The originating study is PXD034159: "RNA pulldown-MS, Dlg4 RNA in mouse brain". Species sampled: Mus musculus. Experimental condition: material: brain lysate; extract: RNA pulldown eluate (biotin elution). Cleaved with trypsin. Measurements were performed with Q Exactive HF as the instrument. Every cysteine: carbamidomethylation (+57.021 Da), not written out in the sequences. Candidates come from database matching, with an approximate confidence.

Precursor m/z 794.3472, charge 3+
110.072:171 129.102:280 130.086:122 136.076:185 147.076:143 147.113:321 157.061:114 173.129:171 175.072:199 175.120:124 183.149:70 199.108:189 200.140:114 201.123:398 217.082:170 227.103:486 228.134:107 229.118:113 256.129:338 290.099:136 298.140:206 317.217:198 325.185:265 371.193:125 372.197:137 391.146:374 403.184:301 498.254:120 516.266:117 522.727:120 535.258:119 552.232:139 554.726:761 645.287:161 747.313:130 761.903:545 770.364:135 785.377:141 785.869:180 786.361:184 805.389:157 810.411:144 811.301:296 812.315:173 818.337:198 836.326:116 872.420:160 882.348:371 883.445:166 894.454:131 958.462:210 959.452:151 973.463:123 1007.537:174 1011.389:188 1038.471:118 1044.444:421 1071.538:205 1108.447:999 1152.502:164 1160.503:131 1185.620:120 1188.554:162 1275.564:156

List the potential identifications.
SSDTPSSSSPLNLPEAGSDM[Oxidation]EEK
Reliability: 0.99

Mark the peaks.
| m/z | ion |
|---|---|
| 129.102 | y1-H2O |
| 130.086 | y1-NH3 |
| 147.076 | a2 |
| 147.113 | y1 |
| 157.061 | b2-H2O |
| 175.072 | b2 |
| 290.099 | b3 |
| 298.140 | int(PEA) |
| 325.185 | int(PLN) |
| 391.146 | b4 |
| 522.727 | y10-CH4SO++ |
| 552.232 | y4 |
| 554.726 | y10++ |
| 747.313 | y7-CH4SO |
| 836.326 | b9 |
| 882.348 | y8 |
| 1011.389 | y9 |
| 1044.444 | y10-CH4SO |
| 1108.447 | y10 |
| 1160.503 | b12 |